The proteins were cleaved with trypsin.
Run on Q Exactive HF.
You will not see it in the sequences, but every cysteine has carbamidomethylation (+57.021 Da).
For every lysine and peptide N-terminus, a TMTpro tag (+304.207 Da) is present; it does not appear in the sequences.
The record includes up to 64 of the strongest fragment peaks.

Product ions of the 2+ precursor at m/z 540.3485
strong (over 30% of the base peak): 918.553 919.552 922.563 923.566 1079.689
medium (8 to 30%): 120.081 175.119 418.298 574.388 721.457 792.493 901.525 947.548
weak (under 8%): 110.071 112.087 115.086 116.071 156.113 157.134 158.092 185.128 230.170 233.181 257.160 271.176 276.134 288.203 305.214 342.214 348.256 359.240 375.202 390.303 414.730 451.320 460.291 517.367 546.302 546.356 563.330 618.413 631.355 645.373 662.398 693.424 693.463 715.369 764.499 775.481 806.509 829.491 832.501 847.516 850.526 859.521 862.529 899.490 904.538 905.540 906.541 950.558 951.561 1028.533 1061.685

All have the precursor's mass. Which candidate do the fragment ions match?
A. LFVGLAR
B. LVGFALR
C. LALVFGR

LVGFALR, candidate B.

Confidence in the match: firm
Assignments:
| m/z | ion |
|---|---|
| 112.087 | R-NH3 immonium |
| 120.081 | F immonium |
| 158.092 | y1-NH3 |
| 175.119 | y1 |
| 271.176 | y2-NH3 |
| 288.203 | y2 |
| 305.214 | whole tag |
| 342.214 | y3-NH3 |
| 359.240 | y3 |
| 390.303 | a1 |
| 418.298 | b1 |
| 517.367 | b2 |
| 546.302 | y5-NH3 |
| 563.330 | y5 |
| 574.388 | b3 |
| 645.373 | y6-NH3 |
| 662.398 | y6 |
| 693.463 | a4 |
| 721.457 | b4 |
| 764.499 | a5 |
| 792.493 | b5 |
| 1079.689 | precursor |